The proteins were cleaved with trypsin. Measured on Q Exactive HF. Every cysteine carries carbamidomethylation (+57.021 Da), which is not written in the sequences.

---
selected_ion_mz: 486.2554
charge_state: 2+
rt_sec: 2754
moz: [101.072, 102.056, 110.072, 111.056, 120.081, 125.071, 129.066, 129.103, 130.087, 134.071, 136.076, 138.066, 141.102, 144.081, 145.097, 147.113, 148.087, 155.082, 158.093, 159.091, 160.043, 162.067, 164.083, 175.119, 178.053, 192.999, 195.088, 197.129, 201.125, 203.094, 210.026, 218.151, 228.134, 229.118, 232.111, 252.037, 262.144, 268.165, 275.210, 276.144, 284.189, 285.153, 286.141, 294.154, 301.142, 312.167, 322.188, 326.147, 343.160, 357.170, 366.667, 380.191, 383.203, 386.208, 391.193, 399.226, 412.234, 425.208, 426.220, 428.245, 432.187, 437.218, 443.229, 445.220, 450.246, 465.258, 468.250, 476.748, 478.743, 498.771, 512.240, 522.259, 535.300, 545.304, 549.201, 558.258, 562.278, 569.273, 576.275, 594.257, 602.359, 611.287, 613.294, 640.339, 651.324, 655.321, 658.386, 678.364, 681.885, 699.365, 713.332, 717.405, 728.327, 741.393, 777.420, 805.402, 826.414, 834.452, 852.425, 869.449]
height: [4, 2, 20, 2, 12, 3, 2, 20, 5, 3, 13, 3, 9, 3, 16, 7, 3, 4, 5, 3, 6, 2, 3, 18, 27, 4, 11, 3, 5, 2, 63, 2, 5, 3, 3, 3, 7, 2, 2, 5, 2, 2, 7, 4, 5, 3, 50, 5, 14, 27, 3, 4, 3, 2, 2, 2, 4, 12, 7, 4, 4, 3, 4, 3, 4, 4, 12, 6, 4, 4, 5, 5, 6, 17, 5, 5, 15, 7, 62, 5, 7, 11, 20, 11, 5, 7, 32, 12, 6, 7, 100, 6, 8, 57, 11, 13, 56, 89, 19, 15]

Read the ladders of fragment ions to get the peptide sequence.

In neutral form, the 2+ precursor at m/z 486.2554 has a mass of 970.496 Da.

y ladder (C-terminus first), start = water + proton (19.018):
y1 175.119: +156.101 = R
y2 322.188: +147.069 = F
y3 437.218: +115.030 = D
y5 678.364: +241.146 = possibly L/I + Q (order not shown)
y6 777.420: +99.056 = V
y7 834.452: +57.032 = G
From the final y ion to the full peptide (MH+): 137.05 = H

The b series is read from the N-terminus and starts from a proton (1.007):
b2 195.088: +194.081 = possibly G + H (order not shown)
b3 294.154: +99.066 = V
b5 535.300: +241.146 = possibly L/I + Q (order not shown)
Gap between the last b ion and the whole peptide (MH+, less water): 418.19 = a gap, not read here

Combined: HGV<gap 241.146>DFR. These steps give only the mass of each gap.

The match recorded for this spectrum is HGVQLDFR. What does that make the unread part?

241.146: QL, 241.143 by calculation
Peptide mass: 970.498 Da (calculated).

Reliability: 99%
Explained peaks:
175.12 → y1
322.19 → y2
437.22 → y3
678.36 → y5
777.42 → y6
834.45 → y7
195.09 → b2
294.15 → b3
535.30 → b5
158.09 → y1-NH3
276.14 → b3-H2O
203.09 → b4-NH3++
101.07 → imm(Q)
110.07 → imm(H)
120.08 → imm(F)